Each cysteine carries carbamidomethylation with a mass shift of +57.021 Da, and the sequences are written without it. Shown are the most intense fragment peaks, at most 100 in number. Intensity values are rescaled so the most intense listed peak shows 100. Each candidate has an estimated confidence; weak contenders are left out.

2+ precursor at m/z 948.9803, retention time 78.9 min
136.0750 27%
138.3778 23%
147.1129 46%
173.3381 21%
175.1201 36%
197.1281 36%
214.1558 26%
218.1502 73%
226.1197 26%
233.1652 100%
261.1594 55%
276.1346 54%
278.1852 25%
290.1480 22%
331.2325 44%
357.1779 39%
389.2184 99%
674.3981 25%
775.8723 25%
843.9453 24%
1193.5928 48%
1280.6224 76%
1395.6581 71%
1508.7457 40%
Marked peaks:
147.1129: y1 +K
218.1502: y2 +A
331.2325: y3 +I
674.3981: y6 +ETI
1193.5928: y11
1280.6224: y12 +S
1395.6581: y13 +D
1508.7457: y14 +L
261.1594: b2 +LF
389.2184: b3 +Q
233.1652: a2
276.1346: internal FQ
357.1779: internal QLD
Proposed sequence: LFQLDSGGEFEETIIAK (99%)
Calculated monoisotopic mass: 1895.9517 Da
Matched intensity: 73%
Cleavages seen: 9 of 16
Species: Aspergillus brasiliensis
Residues whose order the peaks leave open: L1-F2, G7-E11, E12-I14

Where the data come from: The material is from Aspergillus brasiliensis CBS 101740. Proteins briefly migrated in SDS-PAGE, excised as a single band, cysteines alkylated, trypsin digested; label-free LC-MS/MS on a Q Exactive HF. Experimental condition: strain: CBS 101740; material: conidia; treatment: untreated control; dose: 0 J/cm2. The proteins had been digested by trypsin. Measurements were performed with Q Exactive HF as the instrument.